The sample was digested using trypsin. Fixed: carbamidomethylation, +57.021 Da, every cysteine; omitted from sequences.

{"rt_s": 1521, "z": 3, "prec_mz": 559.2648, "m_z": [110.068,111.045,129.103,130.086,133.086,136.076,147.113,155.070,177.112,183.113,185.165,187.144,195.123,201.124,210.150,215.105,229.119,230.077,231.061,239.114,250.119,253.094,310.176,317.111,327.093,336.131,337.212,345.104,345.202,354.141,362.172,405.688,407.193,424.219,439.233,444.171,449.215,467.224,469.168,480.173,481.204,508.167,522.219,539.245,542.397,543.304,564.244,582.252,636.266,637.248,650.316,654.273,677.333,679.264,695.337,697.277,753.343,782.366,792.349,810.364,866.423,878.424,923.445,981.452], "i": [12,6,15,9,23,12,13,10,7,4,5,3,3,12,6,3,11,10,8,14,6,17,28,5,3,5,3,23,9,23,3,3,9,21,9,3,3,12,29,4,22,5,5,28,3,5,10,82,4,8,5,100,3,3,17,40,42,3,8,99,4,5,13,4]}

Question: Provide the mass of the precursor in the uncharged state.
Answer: The m/z less the proton mass (1.00728), all multiplied by 3, is 1674.773 Da.

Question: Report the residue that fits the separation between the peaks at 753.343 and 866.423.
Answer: Difference 113.080, in line with leucine or isoleucine (L/I) (residue mass 113.084).

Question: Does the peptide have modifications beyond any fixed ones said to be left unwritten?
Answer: No, none to report.

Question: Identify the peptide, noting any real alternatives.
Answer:
1. IDTHDIDLVDDNYK (prob. 99%)

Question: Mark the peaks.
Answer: y1-H2O (129.103), y1-NH3 (130.086), immonium Y (136.076), y1 (147.113), a2 (201.124), int(VD) (215.105), b2 (229.119), int(DN) (230.077), int(DD) (231.061), int(TH) (239.114), int(HD) (253.094), y2 (310.176), int(DTH-H2O) (336.131), int(DDN) (345.104), int(DTH) (354.141), b7^2+ (405.688), y3-NH3 (407.193), y3 (424.219), a4 (439.233), int(VDDN) (444.171), b4-H2O (449.215), b4 (467.224), int(DTHD) (469.168), int(HDID) (481.204), int(DDNY) (508.167), y4-NH3 (522.219), y4 (539.245), b5-H2O (564.244), b5 (582.252), y5-H2O (636.266), y5-NH3 (637.248), y5 (654.273), b6 (695.337), y6 (753.343), a7 (782.366), b7-H2O (792.349), b7 (810.364), y7 (866.423), b8 (923.445), y8 (981.452)